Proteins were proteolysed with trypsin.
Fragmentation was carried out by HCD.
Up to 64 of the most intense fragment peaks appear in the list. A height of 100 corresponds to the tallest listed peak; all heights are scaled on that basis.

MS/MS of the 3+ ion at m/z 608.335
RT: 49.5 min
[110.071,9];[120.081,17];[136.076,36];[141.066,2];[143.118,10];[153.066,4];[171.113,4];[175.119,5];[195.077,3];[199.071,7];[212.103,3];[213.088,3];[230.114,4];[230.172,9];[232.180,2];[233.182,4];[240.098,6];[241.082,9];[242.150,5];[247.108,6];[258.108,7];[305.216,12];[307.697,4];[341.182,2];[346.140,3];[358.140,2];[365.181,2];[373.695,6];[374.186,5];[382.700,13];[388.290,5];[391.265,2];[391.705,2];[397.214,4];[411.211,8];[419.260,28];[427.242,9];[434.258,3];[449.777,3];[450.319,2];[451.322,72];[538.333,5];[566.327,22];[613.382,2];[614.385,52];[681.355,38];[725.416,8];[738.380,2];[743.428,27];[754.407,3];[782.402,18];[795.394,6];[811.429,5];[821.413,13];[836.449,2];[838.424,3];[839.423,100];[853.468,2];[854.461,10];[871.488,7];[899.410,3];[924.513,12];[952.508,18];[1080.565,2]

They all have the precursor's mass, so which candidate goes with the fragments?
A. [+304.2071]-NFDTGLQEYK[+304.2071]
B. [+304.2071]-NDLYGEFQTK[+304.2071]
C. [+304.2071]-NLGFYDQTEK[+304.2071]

[+304.2071]-NFDTGLQEYK[+304.2071], candidate A. For the b and y ions, the match counts are 12 for A, 2 for B and 3 for C.

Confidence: 99%
Annotated peaks:
120.081  immonium F
136.076  immonium Y
143.118  internal GL-CO
171.113  internal GL
230.114  internal QE-CO
240.098  internal QE-H2O
242.150  internal LQ
258.108  internal QE
305.216  cleaved tag
307.697  y2^2+
391.265  a1
419.260  b1
427.242  y4-H2O^2+
451.322  y1
538.333  a2
566.327  b2
614.385  y2
681.355  b3
725.416  y3-H2O
743.428  y3
754.407  a4
782.402  b4
811.429  a5
821.413  b5-H2O
839.423  b5
853.468  y4-H2O
854.461  y4-NH3
871.488  y4
924.513  a6
952.508  b6
1080.565  b7